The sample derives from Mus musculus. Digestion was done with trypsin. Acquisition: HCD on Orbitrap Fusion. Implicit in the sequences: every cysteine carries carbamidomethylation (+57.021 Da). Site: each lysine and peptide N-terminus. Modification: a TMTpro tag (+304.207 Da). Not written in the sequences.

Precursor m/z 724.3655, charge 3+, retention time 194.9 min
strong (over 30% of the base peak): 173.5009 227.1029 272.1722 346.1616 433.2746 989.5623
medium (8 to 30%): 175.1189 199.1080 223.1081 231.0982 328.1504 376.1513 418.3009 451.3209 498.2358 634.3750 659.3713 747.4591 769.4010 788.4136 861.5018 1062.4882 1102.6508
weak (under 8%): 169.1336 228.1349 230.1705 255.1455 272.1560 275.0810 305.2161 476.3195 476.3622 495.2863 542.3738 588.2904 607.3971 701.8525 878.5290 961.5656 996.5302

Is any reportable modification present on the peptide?
None.

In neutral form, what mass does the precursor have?
2170.075 Da, i.e. (m/z − 1.00728) × 3.

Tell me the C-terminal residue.
Arginine, symbol R.

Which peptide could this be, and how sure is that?
QPEECNLNLPVWDPR
Estimated confidence: 0.99

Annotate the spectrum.
175.1189: y(1), 255.1455: y(2)-NH3, 272.1722: y(2), 305.2161: cleaved tag, 433.2746: b(1), 498.2358: int PVWD, 659.3713: b(3), 769.4010: y(6), 788.4136: b(4), 996.5302: y(8), 1062.4882: b(6)
Probably mixed in: LTDINQLPET/2 at m/z 724.40, with 346.1616: y(3), 634.3750: b(3), 747.4591: b(4), 861.5018: b(5), 989.5623: b(6), 1102.6508: b(7)